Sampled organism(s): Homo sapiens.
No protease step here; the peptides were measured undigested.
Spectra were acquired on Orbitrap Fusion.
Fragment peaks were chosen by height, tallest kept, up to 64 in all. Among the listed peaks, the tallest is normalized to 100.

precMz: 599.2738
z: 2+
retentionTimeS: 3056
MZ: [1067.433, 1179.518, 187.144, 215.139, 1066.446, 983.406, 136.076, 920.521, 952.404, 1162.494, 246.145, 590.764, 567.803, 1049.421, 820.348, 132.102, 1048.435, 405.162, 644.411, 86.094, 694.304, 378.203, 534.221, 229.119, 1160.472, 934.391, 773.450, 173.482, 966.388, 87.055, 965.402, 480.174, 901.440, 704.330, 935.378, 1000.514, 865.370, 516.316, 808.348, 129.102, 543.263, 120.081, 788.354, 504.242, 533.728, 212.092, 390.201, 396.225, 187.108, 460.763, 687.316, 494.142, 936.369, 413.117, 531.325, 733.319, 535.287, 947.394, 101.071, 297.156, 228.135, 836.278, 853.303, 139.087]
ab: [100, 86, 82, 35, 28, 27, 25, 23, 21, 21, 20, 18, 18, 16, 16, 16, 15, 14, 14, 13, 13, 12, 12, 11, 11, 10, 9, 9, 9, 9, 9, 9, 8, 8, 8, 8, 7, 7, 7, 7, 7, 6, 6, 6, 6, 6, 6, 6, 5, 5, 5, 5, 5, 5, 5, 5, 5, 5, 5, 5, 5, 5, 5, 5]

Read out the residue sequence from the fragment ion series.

In neutral form, the 2+ precursor at m/z 599.2738 has a mass of 1196.533 Da.

y series read C-terminus first; origin at water plus a proton (19.018):
y1 132.102: +113.084 = L/I
y2 246.145: +114.043 = N
y4 390.201: +144.056 = maybe G + S; order not shown
y5 504.242: +114.041 = N
y7 733.319: +229.077 = maybe D + N; order not shown
y8 820.348: +87.029 = S
y9 983.406: +163.058 = Y
Delta mass, final y ion to intact peptide (MH+): 214.13 = maybe L/I + T; order not shown

Starting from a proton (1.007), the b series reads from the N-terminus:
b2 215.139: +214.132 = maybe L/I + T; order not shown
b3 378.203: +163.064 = Y
b ion 694.304: +316.101 = residues left unassigned
b ion 808.348: +114.044 = N
b ion 865.370: +57.022 = G
b ion 952.404: +87.034 = S
b ion 1066.446: +114.042 = N
From the final b ion to the full peptide (MH+, water subtracted): 113.08 = L/I

Putting the steps together: [214.132 Da]YS[229.077 Da]NGSNL. This is not a full sequence. Read L as L or I.

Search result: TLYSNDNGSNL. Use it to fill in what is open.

214.132 Da is TL, whose residues add up to 214.132.
229.077 Da is ND, whose residues add up to 229.070.
Calculated mass 1196.531 Da; observed 1196.533 Da.

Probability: 99%
What each peak is: 87.055 immonium N, 132.102 y1+, 136.076 immonium Y, 187.144 a2+, 215.139 b2+, 228.135 y2-H2O+, 229.119 y2-NH3+, 246.145 y2+, 378.203 b3+, 390.201 y4+, 480.174 YSND internal, 504.242 y5+, 590.764 precursor-NH3++, 694.304 b6+, 733.319 y7+, 808.348 b7+, 820.348 y8+, 865.370 b8+, 934.391 b9-H2O+, 935.378 b9-NH3+, 952.404 b9+, 965.402 y9-H2O+, 966.388 y9-NH3+, 983.406 y9+, 1048.435 b10-H2O+, 1049.421 b10-NH3+, 1066.446 b10+